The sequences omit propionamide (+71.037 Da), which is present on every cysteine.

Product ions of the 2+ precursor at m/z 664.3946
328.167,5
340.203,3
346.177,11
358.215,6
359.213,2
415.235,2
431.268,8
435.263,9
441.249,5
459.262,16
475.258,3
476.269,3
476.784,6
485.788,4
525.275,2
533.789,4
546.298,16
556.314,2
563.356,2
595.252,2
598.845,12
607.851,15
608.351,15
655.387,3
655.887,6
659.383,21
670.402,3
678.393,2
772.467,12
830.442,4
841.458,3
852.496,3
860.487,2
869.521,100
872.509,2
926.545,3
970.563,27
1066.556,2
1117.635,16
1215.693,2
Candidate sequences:
  LPFTPILASVNR: secure
Calculated mass: 1326.7660 Da
Matched intensity: 89%
Cleavages seen: 8 of 11
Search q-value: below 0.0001
Neutral mass: 1326.775 Da
Order taken from the database: S9-R12
Annotated peaks:
y4: 475.258
y5 +A: 546.298
y6 +L: 659.383
y7 +I: 772.467
y8 +P: 869.521
y8 2+: 435.263
y9 +T: 970.563
y9 2+: 485.788
y10 +F: 1117.635
y11 2+ +P: 607.851
b3 +LPF: 358.215
b4 +T: 459.262
b5 +P: 556.314
y8-NH3: 852.496
y9-H2O 2+: 476.784
y11-H2O 2+: 598.845
b3-H2O: 340.203
b4-H2O: 441.249
a4: 431.268
precursor-H2O 2+: 655.387
precursor-NH3 2+: 655.887
int. PFT-H2O: 328.167
int. PFT: 346.177
y11 2+ isotope: 608.351

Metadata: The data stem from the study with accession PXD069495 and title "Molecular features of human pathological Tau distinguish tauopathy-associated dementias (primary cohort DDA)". The analysed material came from Homo sapiens. Recorded for this sample: material: cerebral cortex; clinical group: chronic traumatic encephalopathy; extract: sarkosyl-insoluble fraction. The peptides come from proteins digested with trypsin. The spectra were recorded on timsTOF Pro.